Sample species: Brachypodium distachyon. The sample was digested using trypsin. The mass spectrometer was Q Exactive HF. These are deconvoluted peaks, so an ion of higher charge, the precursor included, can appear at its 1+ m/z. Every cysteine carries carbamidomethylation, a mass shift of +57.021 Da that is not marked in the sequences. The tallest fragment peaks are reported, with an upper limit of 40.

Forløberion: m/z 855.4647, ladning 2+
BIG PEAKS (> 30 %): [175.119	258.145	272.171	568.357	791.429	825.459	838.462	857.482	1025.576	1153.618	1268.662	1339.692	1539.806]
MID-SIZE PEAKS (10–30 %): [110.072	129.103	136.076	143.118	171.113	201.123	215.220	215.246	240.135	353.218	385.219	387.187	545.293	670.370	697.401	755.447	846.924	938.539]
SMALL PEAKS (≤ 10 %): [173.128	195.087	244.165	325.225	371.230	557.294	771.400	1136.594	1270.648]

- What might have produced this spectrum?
  AVSLADQSIQEPAKPR [99%]

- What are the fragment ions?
  175.119 -> y1, 272.171 -> y2, 568.357 -> y5, 697.401 -> y6, 825.459 -> y7, 938.539 -> y8, 1025.576 -> y9, 1268.662 -> y11, 1339.692 -> y12, 1539.806 -> y14, 171.113 -> b2, 258.145 -> b3, 371.230 -> b4, 557.294 -> b6, 240.135 -> b3-H2O, 353.218 -> b4-H2O, 143.118 -> a2, 173.128 -> int SL-CO, 201.123 -> int SL, 387.187 -> int SLAD

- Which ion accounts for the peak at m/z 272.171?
  m/z: 272.171 | Ion: y2 | Description: the last 2 residues (PR), charge 1+